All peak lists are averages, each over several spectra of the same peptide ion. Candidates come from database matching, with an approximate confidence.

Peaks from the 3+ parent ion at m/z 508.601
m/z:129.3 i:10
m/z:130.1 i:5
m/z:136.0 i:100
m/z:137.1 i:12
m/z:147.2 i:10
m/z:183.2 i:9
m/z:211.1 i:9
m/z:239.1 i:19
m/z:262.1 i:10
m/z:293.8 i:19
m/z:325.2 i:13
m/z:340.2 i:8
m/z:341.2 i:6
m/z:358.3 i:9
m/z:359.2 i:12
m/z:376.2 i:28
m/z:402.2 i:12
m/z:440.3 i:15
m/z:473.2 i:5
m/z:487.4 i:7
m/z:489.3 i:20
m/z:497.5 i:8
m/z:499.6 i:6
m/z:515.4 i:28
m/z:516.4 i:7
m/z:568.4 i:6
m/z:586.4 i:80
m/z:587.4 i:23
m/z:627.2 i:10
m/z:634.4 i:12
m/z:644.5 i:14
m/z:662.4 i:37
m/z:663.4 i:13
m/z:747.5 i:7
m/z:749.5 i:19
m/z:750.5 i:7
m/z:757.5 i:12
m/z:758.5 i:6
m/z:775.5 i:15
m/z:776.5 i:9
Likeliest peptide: HTYIFLYPLNDK, probability 99%
Modifications: none | Share of listed intensity explained: 80% | Cleavages seen: 10 of 11
Interpreted peaks: Imm-Y (136.0), y1 (147.2), a2 (211.1), b2 (239.1), y2 (262.1), y5++ (293.8), y3-H2O (358.3), y3-NH3 (359.2), y3 (376.2), b3 (402.2), a4 (487.4), y4 (489.3), b4 (515.4), b4 iso1 (516.4), y5-H2O (568.4), y5 (586.4), y5 iso1 (587.4), y10-H2O++ or a5 (634.4), b5-H2O (644.5), b5 (662.4), b5 iso1 (663.4), y6 (749.5), y6 iso1 (750.5), b6 (775.5), b6 iso1 (776.5)

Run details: The sample derives from Zea mays. The technique used to fragment the peptides was HCD. Fragment masses are of low resolution, good to about 0.5 m/z.